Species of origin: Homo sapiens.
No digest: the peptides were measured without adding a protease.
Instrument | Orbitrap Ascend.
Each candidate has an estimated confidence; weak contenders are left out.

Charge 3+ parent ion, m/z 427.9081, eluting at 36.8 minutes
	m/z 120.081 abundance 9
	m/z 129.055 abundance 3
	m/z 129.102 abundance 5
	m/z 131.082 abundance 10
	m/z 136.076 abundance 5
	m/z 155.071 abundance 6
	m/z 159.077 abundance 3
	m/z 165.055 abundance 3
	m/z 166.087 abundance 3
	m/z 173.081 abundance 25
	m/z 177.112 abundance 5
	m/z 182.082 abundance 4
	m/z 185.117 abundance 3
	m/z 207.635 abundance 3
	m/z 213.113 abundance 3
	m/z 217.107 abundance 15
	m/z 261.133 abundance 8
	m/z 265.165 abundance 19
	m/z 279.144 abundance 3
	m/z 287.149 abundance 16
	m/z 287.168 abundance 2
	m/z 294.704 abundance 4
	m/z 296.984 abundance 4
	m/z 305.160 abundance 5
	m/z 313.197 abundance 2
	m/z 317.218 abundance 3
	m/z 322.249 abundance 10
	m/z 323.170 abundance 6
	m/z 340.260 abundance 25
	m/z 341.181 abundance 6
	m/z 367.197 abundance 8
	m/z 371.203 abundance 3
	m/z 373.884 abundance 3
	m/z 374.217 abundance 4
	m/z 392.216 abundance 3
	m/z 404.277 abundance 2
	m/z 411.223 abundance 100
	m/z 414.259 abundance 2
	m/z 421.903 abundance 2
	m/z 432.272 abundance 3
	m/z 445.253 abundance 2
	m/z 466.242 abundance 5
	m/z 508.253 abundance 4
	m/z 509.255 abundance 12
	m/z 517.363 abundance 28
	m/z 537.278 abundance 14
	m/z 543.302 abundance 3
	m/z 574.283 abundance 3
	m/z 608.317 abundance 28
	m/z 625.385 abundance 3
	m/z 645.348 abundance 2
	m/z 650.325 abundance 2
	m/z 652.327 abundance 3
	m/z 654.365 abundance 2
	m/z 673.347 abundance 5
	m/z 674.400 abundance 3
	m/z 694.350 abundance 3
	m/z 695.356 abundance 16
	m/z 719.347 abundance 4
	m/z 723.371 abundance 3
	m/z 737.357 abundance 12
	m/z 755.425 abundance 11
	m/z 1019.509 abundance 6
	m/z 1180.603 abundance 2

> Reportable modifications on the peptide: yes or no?
Negative.

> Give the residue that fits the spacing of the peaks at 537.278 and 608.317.
Peak-to-peak difference 71.039; matches alanine (A), residue mass 71.037.

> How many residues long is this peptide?
Number of residues: 10.

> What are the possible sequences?
RKFIEAAQRY
Reliability: very high
Runners-up: none close

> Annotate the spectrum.
  182.082 y1
  466.242 y3
  537.278 y4
  608.317 y5
  737.357 y6
  432.272 b3
  674.400 b5
  719.347 y6-H2O
  414.259 b3-H2O
  207.635 b3-H2O++
  404.277 a3
  421.903 parent-H2O+++
  120.081 imm(F)
  136.076 imm(Y)

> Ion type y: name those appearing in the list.
y1, y3, y4, y5 and y6.

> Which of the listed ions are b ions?
b3 and b5.

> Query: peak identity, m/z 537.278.
The peak at m/z 537.278 is the ion y4, which here means the last 4 residues (AQRY), charge 1+.